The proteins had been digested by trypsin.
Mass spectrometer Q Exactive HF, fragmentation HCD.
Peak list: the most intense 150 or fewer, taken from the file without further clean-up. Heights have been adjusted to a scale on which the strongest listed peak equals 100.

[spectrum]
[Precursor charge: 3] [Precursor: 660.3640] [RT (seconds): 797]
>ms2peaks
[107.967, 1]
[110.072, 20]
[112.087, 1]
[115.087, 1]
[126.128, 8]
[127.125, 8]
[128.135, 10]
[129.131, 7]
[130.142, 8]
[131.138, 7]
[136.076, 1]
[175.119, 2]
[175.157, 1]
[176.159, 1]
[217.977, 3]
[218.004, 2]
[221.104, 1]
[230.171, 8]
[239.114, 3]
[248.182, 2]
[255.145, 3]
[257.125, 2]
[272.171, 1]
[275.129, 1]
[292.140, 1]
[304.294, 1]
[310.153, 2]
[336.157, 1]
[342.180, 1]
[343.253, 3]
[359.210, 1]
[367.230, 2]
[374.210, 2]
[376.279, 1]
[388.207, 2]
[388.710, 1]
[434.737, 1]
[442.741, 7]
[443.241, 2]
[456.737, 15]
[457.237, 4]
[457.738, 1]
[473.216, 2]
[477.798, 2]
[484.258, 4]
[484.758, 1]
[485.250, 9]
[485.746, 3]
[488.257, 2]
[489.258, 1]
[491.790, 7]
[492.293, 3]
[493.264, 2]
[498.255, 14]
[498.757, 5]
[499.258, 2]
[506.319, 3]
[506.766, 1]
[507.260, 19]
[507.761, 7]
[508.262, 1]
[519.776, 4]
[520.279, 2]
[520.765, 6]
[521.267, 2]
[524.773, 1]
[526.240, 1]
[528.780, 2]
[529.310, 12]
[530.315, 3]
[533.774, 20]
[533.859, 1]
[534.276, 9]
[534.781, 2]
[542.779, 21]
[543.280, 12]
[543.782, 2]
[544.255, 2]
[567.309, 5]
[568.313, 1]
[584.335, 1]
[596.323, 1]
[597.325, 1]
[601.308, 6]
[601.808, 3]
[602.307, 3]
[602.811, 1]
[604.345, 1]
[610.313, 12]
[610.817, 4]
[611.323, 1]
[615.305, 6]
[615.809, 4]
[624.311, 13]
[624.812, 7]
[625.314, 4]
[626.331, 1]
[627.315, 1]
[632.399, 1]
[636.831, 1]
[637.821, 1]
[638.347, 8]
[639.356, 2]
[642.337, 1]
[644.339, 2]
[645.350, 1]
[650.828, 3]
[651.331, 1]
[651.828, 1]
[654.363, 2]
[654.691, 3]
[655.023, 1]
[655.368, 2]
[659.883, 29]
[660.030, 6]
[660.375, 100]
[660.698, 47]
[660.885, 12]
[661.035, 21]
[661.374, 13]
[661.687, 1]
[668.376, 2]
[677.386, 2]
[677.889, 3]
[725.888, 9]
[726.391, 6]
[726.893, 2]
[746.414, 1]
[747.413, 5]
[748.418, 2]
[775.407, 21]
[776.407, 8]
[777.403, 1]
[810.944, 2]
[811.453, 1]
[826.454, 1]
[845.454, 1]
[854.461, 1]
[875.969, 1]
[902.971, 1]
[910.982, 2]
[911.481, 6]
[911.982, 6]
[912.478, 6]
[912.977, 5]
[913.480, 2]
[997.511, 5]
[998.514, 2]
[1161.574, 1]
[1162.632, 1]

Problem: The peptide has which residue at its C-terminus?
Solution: Arginine (R)

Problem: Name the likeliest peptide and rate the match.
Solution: [TMT6plex]-EEHK[TMT6plex]PQQN[Deamidated]GISPR, 99%

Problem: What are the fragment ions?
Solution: {"110.07": "Imm-H", "112.09": "Imm-R-17", "126.13": "reporter ion", "127.13": "reporter ion", "128.14": "reporter ion", "129.13": "reporter ion", "130.14": "reporter ion", "131.14": "reporter ion", "175.12": "y1", "230.17": "cleaved tag", "255.15": "y2-17", "272.17": "y2", "342.18": "y3-17", "359.21": "b1", "488.26": "b2", "489.26": "b2+i", "491.79": "b4(2+)", "492.29": "b4(2+)+i", "529.31": "y5", "530.32": "y5+i", "604.35": "b6(2+)", "626.33": "y6-18", "627.32": "y6-17", "644.34": "y6", "654.36": "p-18(3+)", "654.69": "p-18(3+)+i", "655.02": "p-18(3+)+2i", "668.38": "b7(2+)", "677.89": "y10(2+)", "725.89": "b8(2+)", "726.39": "b8(2+)+i", "726.89": "b8(2+)+2i", "746.41": "y11(2+)", "810.94": "b10(2+)", "811.45": "b10(2+)+i", "845.45": "b11-18(2+)", "854.46": "b11(2+)", "902.97": "b12(2+)", "997.51": "y9", "998.51": "y9+i"}

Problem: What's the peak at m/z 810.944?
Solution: m/z 810.944 = b10(2+); the first 10 residues (EEHKPQQNGI), charge 2+.